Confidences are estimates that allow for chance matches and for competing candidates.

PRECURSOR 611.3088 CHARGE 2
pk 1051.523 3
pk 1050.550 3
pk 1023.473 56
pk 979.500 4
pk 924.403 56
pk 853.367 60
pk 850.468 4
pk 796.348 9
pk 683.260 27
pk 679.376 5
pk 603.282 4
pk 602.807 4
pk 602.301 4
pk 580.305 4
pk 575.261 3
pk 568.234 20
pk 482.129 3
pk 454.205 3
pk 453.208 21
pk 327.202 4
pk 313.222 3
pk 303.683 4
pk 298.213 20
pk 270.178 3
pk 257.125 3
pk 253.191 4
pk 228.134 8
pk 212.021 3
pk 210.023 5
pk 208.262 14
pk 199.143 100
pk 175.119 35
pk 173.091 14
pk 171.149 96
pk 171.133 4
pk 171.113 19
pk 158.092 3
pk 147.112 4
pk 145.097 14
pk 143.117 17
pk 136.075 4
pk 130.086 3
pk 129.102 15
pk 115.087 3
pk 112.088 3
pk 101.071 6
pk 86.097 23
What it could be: {"VVVAGIDDYDR": 0.99}
PTMs: none
Molecular formula: C53H84N14O19
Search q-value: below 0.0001
Stretches of unproven order: Y9-D10
Marked peaks: b2+ at 199.143, a2+ at 171.149, y7+ at 853.367, y9+ at 1023.473, y8+ at 924.403, y1+ at 175.119, y5+ at 683.260, L/I immonium at 86.097, y3+ at 453.208, y4+ at 568.234, b3+ at 298.213, int. VA at 171.113, int. VA-CO at 143.117, y6+ at 796.348, int. VAG at 228.134, prec-H2O++ 13C at 602.807, int. VVAG at 327.202, prec-H2O++ at 602.301, Y immonium at 136.075, int. VVA at 270.178, R-NH3 immonium at 112.088, y1-NH3+ at 158.092

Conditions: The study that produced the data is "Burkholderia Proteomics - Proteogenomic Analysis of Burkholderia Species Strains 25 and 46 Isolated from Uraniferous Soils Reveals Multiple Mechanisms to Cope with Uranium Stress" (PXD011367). The origin of the sample is Burkholderia sp. H5.7(2011). Sample conditions: strain: SRS-46; genome: SAMN08567954; material: cells; treatment: untreated (no uranium); dose: 0 µM uranium; time: 1 day; medium: 4 M medium with 0.04% yeast extract. Protein digestion was performed with trypsin. The instrument was Q Exactive.